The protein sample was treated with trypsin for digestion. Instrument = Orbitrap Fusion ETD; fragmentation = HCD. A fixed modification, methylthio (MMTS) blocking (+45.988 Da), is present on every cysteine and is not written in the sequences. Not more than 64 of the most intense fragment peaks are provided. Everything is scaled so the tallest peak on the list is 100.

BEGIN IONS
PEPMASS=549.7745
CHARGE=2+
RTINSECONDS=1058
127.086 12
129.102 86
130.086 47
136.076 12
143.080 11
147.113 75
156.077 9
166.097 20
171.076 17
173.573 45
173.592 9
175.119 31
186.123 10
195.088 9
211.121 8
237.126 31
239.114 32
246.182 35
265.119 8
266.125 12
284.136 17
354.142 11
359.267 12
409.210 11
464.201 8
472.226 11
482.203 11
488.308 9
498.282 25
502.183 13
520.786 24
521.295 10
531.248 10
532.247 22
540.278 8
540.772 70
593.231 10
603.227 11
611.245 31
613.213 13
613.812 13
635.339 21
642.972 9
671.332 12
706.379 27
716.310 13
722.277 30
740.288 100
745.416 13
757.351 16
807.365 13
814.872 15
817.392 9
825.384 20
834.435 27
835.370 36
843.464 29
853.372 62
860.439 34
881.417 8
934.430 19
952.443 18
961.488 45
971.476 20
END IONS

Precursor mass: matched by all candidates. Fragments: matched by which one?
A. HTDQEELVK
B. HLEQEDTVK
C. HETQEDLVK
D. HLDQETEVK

Answer A: HTDQEELVK. b and y ions that find a matching peak: 14 for A, 5 for B, 7 for C and 5 for D.

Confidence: very high
Fragment assignments:
147.11,y1
246.18,y2
359.27,y3
488.31,y4
745.42,y6
860.44,y7
961.49,y8
239.11,b2
354.14,b3
482.20,b4
611.25,b5
740.29,b6
853.37,b7
952.44,b8
129.10,y1-18
130.09,y1-17
593.23,b5-18
722.28,b6-18
835.37,b7-18
934.43,b8-18
211.12,a2
540.77,p-18^2
502.18,int. DQEE